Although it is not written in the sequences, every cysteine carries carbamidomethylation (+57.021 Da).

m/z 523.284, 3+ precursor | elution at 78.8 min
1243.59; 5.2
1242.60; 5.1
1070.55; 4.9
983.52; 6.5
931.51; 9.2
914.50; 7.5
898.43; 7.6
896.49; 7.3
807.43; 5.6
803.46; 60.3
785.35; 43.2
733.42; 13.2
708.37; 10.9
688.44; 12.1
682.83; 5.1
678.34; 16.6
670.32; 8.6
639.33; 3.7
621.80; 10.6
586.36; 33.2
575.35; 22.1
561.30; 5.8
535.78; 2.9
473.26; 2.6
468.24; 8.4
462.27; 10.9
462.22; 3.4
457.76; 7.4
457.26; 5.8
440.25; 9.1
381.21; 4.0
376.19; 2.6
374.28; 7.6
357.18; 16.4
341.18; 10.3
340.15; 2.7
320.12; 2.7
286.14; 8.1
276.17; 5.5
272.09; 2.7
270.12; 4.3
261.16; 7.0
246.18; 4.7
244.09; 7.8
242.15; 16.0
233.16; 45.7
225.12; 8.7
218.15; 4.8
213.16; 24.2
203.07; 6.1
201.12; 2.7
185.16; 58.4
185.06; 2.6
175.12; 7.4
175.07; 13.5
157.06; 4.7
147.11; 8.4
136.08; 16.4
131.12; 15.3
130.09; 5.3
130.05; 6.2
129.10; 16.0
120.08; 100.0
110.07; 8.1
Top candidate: IVLGDSSYFPDKVK
Est. probability: 99%
Modifications: none | Elemental formula: C73H114N16O22 | Monoisotopic mass: 1566.8294 Da | Matched intensity: 49% | Measured neutral mass: 1566.830 Da | Order not shown by the fragments: I1-V2, G4-D5, P10-D11
Fragment matches: 147.11 (y1), 246.18 (y2), 374.28 (y3), 586.36 (y5), 733.42 (y6), 896.49 (y7), 983.52 (y8), 1070.55 (y9), 535.78 (y9^2), 1242.60 (y11), 621.80 (y11^2), 678.34 (y12^2), 213.16 (b2), 129.10 (y1-H2O), 130.09 (y1-NH3), 185.16 (a2), 157.06 (internal-SS-H2O), 175.07 (internal-SS), 185.06 (internal-DS-H2O), 203.07 (internal-DS), 286.14 (internal-LGD), 341.18 (internal-PDK), 440.25 (internal-PDKV), 120.08 (Imm-F), 136.08 (Imm-Y)
Probably co-isolated: IQDIISSIR (2+, m/z 522.81): 175.12 (y1), 242.15 (b2), 357.18 (b3), 462.27 (y4), 575.35 (y5), 688.44 (y6), 803.46 (y7)

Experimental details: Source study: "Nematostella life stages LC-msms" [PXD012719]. Source organism: Nematostella vectensis. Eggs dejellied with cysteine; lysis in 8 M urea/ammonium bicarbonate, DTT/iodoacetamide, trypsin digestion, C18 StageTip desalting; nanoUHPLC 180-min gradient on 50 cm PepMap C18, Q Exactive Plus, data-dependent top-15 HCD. Digestion of the proteins employed trypsin. The peptide ions were fragmented by HCD.